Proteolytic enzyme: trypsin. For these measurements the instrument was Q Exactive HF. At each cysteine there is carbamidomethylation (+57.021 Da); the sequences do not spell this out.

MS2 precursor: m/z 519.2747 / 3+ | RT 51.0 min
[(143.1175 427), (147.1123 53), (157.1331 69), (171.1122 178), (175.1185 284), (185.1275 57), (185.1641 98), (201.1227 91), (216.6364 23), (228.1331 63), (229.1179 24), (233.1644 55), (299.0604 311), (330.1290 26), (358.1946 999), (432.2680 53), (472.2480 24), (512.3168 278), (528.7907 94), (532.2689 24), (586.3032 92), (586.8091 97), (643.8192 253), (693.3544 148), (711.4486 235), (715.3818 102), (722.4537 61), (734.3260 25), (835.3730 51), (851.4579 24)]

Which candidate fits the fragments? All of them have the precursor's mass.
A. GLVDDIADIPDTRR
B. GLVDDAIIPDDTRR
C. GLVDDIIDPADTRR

C; GLVDDIIDPADTRR.

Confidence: 0.99
Identified fragments:
358.1946: y6(2+)
143.1175: a2
175.1185: y1
643.8192: y11(2+)
171.1122: b2
693.3544: y12(2+)
715.3818: y6
586.8091: y10(2+) iso1
528.7907: y9(2+)
586.3032: y10(2+)
201.1227: int(DI-28)
432.2680: y3
330.1290: int(VDD)
229.1179: int(DI)
472.2480: y8(2+)
216.6364: y3(2+)